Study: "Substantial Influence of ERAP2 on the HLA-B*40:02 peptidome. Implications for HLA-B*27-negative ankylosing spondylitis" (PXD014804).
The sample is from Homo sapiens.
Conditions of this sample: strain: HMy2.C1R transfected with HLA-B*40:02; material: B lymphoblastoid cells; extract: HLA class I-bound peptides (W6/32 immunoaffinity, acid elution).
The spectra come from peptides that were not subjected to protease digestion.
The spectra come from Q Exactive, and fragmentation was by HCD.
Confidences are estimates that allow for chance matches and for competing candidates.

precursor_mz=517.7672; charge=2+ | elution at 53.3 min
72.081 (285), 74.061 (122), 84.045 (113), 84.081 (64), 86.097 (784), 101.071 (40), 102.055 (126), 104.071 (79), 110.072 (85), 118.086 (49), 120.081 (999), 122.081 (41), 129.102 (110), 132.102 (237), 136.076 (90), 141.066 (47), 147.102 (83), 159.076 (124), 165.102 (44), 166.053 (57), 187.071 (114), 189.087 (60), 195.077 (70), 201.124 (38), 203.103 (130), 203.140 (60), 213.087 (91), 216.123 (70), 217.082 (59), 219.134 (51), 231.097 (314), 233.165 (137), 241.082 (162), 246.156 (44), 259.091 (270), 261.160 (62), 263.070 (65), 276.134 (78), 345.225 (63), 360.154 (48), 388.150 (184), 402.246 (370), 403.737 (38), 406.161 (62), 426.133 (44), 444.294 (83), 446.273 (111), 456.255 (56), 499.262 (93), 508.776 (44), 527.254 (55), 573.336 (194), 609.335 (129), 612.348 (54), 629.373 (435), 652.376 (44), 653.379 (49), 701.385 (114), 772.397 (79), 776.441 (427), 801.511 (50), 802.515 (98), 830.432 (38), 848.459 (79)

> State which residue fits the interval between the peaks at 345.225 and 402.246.
They sit 57.021 apart, and that matches glycine (G) (residue mass 57.021).

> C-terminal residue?
Residue: valine (V).

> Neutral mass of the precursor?
The expression (m/z − 1.00728) × 2 evaluates to 1033.520 Da.

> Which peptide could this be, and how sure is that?
EEFLNGRAV, probability 99%

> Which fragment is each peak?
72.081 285 imm V
74.061 122 n/a
84.045 113 imm E-H2O
84.081 64 n/a
86.097 784 imm L/I
101.071 40 n/a
102.055 126 a1
104.071 79 n/a
110.072 85 n/a
118.086 49 y1
120.081 999 imm F
122.081 41 n/a
129.102 110 n/a
132.102 237 n/a
136.076 90 n/a
141.066 47 n/a
147.102 83 n/a
159.076 124 n/a
165.102 44 n/a
166.053 57 n/a
187.071 114 n/a
189.087 60 n/a
195.077 70 n/a
201.124 38 n/a
203.103 130 n/a
203.140 60 n/a
213.087 91 n/a
216.123 70 n/a
217.082 59 n/a
219.134 51 n/a
231.097 314 a2
233.165 137 internal FL-CO
241.082 162 b2-H2O
246.156 44 n/a
259.091 270 b2
261.160 62 internal FL
263.070 65 n/a
276.134 78 n/a
345.225 63 y3
360.154 48 n/a
388.150 184 b3-H2O
402.246 370 y4
403.737 38 n/a
406.161 62 b3
426.133 44 n/a
444.294 83 n/a
446.273 111 n/a
456.255 56 n/a
499.262 93 y5-NH3
508.776 44 n/a
527.254 55 n/a
573.336 194 n/a
609.335 129 n/a
612.348 54 y6-NH3
629.373 435 y6
652.376 44 n/a
653.379 49 n/a
701.385 114 n/a
772.397 79 n/a
776.441 427 y7
801.511 50 n/a
802.515 98 n/a
830.432 38 n/a
848.459 79 n/a

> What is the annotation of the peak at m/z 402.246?
Ion: y4. m/z: 402.246. Corresponds to the last 4 residues (GRAV), charge 1+.

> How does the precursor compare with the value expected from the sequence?
The m/z calculates to 517.7669, so the error is +0.6 ppm.